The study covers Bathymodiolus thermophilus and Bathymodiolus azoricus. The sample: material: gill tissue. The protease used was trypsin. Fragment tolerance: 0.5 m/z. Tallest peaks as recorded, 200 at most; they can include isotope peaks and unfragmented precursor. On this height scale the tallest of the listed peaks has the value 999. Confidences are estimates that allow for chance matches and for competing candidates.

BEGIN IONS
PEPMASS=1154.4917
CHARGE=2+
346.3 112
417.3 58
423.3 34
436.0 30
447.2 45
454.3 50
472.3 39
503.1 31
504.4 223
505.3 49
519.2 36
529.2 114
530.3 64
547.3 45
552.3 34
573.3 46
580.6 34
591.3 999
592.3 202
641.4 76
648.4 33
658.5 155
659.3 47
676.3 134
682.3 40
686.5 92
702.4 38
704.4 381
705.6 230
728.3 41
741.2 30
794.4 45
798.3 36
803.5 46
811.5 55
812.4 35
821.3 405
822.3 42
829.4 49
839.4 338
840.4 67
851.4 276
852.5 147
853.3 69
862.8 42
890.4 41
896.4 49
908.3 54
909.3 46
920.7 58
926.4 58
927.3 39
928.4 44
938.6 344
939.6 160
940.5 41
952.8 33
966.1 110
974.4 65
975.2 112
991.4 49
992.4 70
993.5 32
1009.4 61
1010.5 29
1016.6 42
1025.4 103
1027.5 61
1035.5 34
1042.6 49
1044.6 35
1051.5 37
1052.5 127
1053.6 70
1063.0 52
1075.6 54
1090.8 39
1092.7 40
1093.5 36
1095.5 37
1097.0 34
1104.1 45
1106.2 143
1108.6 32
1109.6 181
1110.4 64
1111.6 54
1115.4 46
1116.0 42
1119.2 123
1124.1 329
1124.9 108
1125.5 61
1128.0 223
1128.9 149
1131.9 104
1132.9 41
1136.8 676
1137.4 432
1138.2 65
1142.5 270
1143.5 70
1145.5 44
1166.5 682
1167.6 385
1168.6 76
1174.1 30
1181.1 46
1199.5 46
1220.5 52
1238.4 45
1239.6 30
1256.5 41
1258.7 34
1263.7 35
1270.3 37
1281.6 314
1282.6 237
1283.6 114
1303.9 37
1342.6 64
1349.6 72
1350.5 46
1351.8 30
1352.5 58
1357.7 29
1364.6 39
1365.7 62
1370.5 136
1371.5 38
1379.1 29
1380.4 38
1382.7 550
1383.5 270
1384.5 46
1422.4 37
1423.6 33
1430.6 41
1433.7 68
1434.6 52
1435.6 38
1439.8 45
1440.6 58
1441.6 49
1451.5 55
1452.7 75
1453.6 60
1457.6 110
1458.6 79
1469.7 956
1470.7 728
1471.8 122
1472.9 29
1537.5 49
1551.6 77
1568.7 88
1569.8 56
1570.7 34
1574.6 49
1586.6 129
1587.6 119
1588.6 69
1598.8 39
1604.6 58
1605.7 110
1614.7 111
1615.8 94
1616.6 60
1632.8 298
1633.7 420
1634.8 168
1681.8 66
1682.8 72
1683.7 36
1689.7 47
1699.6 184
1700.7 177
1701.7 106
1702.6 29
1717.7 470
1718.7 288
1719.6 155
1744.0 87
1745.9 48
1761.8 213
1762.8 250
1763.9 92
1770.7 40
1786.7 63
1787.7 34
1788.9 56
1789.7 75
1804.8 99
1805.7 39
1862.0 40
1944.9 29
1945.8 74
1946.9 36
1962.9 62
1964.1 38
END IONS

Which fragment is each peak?
346.3 y3; 447.2 y4; 504.4 y5; 505.3 y5 iso1; 519.2 a5; 529.2 b5-H2O; 547.3 b5; 573.3 y6-H2O; 591.3 y6; 592.3 y6 iso1; 676.3 b6; 686.5 y7-H2O; 704.4 y7; 705.6 y7 iso1; 821.3 b7-H2O; 822.3 b7-H2O iso1; 839.4 b7; 840.4 b7 iso1; 851.4 y8; 852.5 y8 iso1; 908.3 b8-H2O; 926.4 b8; 927.3 b8 iso1; 938.6 y9; 939.6 y9 iso1; 1009.4 b9-H2O; 1010.5 b9-H2O iso1; 1025.4 y19++; 1027.5 b9; 1035.5 y10-NH3; 1052.5 y10; 1053.6 y10 iso1; 1109.6 y11; 1110.4 y11 iso1; 1142.5 b10; 1143.5 b10 iso1; 1166.5 y12; 1167.6 y12 iso1; 1199.5 b11; 1238.4 b12-H2O; 1239.6 b12-H2O iso1; 1256.5 b12; 1263.7 y13-H2O; 1281.6 y13; 1282.6 y13 iso1; 1352.5 b13-H2O; 1364.6 y14-H2O; 1365.7 y14-NH3; 1370.5 b13; 1371.5 b13 iso1; 1382.7 y14; 1383.5 y14 iso1; 1440.6 b14-NH3; 1441.6 b14-NH3 iso1; 1452.7 y15-NH3; 1453.6 y15-NH3 iso1; 1457.6 b14; 1458.6 b14 iso1; 1469.7 y15; 1470.7 y15 iso1; 1586.6 b15-H2O; 1604.6 b15; 1614.7 y16-H2O; 1615.8 y16-H2O iso1; 1632.8 y16; 1699.6 b16-H2O; 1717.7 b16; 1718.7 b16 iso1; 1761.8 y17; 1762.8 y17 iso1; 1786.7 b17-H2O; 1804.8 b17; 1805.7 b17 iso1; 1944.9 b19-H2O; 1945.8 b19-NH3; 1946.9 b19-NH3 iso1

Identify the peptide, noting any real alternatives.
SGDTWEYSTDGGNSFISGTGNR
Match probability: 0.99
Lower-ranked matches: n/a

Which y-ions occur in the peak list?
y3, y4, y5, y6, y7, y8, y9, y10, y11, y12, y13, y14, y15, y16, y17 and y19.

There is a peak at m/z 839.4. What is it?
You are looking at b7 at m/z 839.4, which corresponds to the first 7 residues (SGDTWEY), charge 1+.